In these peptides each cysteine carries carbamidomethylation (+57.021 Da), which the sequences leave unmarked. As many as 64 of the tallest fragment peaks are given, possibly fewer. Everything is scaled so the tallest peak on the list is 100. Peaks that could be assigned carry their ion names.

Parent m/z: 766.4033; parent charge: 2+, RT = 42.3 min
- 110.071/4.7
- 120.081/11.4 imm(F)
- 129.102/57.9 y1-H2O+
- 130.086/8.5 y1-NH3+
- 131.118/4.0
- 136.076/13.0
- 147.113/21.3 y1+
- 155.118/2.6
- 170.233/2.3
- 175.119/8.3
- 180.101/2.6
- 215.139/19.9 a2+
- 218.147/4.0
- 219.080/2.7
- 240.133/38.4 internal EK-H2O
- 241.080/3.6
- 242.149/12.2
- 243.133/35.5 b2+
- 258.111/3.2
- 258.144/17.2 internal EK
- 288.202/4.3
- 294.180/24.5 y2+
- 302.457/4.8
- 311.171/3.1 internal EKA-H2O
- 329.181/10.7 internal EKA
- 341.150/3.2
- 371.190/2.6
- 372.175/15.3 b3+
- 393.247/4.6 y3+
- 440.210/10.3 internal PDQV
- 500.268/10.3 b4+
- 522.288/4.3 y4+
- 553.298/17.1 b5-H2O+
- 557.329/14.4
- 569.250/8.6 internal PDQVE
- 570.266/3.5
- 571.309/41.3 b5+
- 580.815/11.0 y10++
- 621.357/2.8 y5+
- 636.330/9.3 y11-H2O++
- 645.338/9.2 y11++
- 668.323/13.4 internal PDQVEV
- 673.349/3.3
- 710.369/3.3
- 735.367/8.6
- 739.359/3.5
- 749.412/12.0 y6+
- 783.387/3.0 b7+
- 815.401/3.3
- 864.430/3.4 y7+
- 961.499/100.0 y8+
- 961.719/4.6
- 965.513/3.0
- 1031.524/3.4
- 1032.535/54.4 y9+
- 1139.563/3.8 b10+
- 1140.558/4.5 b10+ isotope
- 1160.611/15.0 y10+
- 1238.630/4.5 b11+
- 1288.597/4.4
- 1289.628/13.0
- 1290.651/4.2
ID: LEEKAPDQVEVFK (0.99)
Intensity explained: 80%; Bonds covered: 11 of 12; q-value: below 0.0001; Source protein: Translationally-controlled tumor protein homolog (100118434, A0A7M7H9E7); Location: 101-113; Precursor neutral mass: 1530.792 Da

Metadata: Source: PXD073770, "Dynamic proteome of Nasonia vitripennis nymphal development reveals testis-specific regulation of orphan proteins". Organism(s): Nasonia vitripennis. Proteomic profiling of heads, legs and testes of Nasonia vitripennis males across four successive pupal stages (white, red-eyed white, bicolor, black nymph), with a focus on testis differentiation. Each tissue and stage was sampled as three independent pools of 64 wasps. enzyme=trypsin. MS used: Q Exactive HF.